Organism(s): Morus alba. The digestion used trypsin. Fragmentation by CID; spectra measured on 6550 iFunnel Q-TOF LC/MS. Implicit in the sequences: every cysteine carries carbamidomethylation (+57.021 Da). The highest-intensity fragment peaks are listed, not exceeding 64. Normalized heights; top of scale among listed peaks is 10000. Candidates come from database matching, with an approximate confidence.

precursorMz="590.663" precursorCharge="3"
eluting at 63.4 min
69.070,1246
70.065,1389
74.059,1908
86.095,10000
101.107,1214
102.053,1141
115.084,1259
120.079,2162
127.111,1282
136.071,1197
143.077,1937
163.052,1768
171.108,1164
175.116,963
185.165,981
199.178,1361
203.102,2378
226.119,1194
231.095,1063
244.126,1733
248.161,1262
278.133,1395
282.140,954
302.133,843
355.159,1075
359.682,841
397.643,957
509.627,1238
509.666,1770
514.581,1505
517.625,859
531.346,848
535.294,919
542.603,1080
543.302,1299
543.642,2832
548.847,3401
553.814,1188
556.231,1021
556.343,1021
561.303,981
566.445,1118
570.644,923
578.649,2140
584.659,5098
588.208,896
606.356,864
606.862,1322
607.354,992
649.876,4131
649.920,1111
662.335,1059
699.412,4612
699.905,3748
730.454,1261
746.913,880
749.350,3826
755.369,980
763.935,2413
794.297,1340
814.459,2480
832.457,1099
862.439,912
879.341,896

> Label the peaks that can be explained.
175.116 -> y1, 730.454 -> y6, 548.847 -> y10^2, 606.356 -> y11^2, 649.876 -> y12^2, 699.412 -> y13^2, 763.935 -> y14^2, 509.627 -> y14^3, 814.459 -> y15^2, 543.302 -> y15^3, 244.126 -> b3, 226.119 -> b3-18, 355.159 -> b4-18, 584.659 -> p-18^3, 302.133 -> int. ATE, 70.065 -> imm P, 86.095 -> imm L/I, 101.107 -> imm K

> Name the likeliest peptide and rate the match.
AATEVSDGPVLSLINKR (confident)